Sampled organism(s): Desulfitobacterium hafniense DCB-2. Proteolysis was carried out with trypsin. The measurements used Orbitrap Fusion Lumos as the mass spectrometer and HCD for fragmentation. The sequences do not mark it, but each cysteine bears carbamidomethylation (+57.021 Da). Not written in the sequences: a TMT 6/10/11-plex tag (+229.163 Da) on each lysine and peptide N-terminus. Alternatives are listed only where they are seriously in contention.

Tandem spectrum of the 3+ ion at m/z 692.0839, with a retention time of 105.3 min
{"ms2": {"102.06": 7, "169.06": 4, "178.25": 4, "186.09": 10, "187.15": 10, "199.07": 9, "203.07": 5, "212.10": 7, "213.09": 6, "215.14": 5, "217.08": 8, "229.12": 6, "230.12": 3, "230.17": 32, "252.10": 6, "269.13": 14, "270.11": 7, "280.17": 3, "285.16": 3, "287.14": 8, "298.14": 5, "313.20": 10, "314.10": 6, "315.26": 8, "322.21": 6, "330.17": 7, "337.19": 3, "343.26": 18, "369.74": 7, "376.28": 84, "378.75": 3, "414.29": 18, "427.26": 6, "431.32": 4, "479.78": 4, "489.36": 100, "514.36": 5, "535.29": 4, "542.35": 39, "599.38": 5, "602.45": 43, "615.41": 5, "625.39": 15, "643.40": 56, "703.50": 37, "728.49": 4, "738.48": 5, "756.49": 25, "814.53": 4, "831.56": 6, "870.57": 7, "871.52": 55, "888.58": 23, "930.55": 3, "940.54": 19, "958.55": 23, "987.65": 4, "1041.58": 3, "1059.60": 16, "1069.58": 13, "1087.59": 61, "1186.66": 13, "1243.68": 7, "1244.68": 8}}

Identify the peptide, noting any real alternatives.
IAQTLDSEVGQTLIK
Match confidence: confident, 99%

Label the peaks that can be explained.
y2 489.36 | y1 376.28 | b8 1087.59 | b4 643.40 | b6 871.52 | y3 602.45 | b3 542.35 | y4 703.50 | intact tag 230.17 | b5 756.49 | b7 958.55 | y6 888.58 | b7-H2O 940.54 | b1 343.26 | b2 414.29 | a8 1059.60 | b4-H2O 625.39 | internal GQT-H2O 269.13 | b8-H2O 1069.58 | b9 1186.66 | internal GQ 186.09 | internal TL-CO 187.15 | internal SE-H2O 199.07 | internal GQT 287.14 | a1 315.26 | b10 M+1 1244.68 | internal SE 217.08 | y6-H2O 870.57 | imm E 102.06 | b10 1243.68 | internal QT-H2O 212.10 | internal TLD 330.17 | y5 831.56 | internal LD 229.12 | a4 615.41 | internal DS 203.07 | a3 514.36 | internal TL 215.14 | b5-H2O 738.48 | y5-NH3 814.53 | a5 728.49 | y7 987.65 | a7 930.55 | internal QT 230.12 | internal VGQ 285.16